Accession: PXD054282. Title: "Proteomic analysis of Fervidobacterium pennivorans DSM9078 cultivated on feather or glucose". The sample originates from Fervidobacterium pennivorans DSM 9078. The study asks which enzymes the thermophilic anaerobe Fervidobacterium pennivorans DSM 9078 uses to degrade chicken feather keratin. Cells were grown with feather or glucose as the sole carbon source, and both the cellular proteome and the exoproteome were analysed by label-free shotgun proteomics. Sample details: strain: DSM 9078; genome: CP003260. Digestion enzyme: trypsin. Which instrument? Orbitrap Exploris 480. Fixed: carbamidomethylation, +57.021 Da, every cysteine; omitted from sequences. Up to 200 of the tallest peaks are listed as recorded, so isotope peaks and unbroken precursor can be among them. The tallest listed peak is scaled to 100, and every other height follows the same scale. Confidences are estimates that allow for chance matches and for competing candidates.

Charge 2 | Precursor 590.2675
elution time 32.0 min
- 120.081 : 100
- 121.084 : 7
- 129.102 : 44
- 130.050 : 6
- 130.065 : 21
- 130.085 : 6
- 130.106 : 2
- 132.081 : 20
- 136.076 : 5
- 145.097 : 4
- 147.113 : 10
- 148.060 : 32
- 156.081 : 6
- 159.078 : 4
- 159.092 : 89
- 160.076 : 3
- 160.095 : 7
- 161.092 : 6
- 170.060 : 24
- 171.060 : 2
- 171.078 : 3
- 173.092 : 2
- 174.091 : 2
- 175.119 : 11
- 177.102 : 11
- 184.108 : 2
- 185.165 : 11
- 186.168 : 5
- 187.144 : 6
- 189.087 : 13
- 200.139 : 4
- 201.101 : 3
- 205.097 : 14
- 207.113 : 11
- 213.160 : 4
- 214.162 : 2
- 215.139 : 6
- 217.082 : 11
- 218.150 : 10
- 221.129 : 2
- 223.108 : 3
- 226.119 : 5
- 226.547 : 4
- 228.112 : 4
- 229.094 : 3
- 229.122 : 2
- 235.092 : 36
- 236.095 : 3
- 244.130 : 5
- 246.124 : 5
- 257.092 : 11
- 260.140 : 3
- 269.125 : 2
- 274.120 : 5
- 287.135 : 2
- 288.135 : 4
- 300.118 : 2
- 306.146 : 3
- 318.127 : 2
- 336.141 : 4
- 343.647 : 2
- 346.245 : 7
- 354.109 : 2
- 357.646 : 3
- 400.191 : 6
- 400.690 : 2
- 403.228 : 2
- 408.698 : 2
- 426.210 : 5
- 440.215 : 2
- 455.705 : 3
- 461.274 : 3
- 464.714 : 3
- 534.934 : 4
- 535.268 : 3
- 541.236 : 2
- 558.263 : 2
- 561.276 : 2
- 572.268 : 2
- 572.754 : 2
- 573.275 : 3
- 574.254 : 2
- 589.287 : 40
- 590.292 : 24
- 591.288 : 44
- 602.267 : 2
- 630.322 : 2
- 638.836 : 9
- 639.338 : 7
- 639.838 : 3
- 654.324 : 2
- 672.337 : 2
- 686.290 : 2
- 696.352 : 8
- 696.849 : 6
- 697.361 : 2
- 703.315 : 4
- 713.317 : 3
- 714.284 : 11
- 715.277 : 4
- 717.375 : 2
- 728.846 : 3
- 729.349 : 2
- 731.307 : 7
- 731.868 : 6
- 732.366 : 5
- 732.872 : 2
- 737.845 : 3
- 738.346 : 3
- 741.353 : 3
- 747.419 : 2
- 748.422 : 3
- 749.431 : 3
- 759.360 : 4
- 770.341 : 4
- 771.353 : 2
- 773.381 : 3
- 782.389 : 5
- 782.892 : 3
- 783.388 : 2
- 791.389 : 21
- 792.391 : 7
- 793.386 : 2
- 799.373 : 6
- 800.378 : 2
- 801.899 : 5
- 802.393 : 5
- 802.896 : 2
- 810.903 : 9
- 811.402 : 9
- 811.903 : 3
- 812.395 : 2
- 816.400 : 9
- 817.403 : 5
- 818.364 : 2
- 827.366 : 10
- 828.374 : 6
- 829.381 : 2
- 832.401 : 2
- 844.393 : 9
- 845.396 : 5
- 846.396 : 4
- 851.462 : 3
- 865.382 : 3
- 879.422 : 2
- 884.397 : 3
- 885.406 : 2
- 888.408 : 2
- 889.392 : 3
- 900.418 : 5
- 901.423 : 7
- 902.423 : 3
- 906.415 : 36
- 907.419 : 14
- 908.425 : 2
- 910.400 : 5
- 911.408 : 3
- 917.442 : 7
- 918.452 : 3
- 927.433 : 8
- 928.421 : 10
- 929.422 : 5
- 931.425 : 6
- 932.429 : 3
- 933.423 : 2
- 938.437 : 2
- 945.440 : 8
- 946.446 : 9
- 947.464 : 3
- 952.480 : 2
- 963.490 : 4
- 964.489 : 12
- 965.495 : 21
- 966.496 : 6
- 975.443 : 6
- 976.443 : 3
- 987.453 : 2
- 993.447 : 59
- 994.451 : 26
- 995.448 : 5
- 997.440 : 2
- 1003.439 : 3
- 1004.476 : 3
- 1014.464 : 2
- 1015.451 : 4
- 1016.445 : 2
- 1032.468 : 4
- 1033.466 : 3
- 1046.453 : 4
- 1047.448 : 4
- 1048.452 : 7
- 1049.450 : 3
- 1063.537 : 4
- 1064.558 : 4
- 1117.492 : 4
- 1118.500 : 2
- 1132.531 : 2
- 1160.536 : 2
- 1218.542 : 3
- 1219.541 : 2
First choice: WSDGREITSE
Chance of being right: 0.99
Lower-ranked matches: -
Modifications: none; Formula: C49H74N14O20; Calculated mass: 1178.5204 Da; Protein: ABC-type dipeptide transport system, periplasmic component (Ferpe_0409, H9UAK6); Organism: Fervidobacterium pennivorans; Precursor neutral mass: 1178.520 Da; Cleavage: one end was not made by the enzyme; Order not fixed by the main ion series: G4-R5
Explained peaks:
* 148.06 = y1
* 235.09 = y2
* 336.14 = y3
* 791.39 = y7
* 906.42 = y8
* 993.45 = y9
* 274.12 = b2
* 602.27 = b5
* 731.31 = b6
* 844.39 = b7
* 945.44 = b8
* 1032.47 = b9
* 130.05 = y1-H2O
* 217.08 = y2-H2O
* 318.13 = y3-H2O
* 773.38 = y7-H2O
* 888.41 = y8-H2O
* 889.39 = y8-NH3
* 975.44 = y9-H2O
* 714.28 = b6-NH3
* 357.65 = b6-NH3++
* 827.37 = b7-NH3
* 927.43 = b8-H2O
* 928.42 = b8-NH3
* 464.71 = b8-NH3++
* 1014.46 = b9-H2O
* 1015.45 = b9-NH3
* 246.12 = a2
* 703.32 = a6
* 816.40 = a7
* 917.44 = a8
* 1004.48 = a9
* 159.09 = Imm-W
* 160.10 = Imm-W 13C
* 236.10 = y2 13C
* 792.39 = y7 13C
* 817.40 = a7 13C
* 828.37 = b7-NH3 13C
* 829.38 = b7-NH3 13C2
* 845.40 = b7 13C
* 846.40 = b7 13C2
* 907.42 = y8 13C
* 908.43 = y8 13C2
* 918.45 = a8 13C
* 929.42 = b8-NH3 13C
* 946.45 = b8 13C
* 976.44 = y9-H2O 13C
* 994.45 = y9 13C
* 995.45 = y9 13C2
* 1033.47 = b9 13C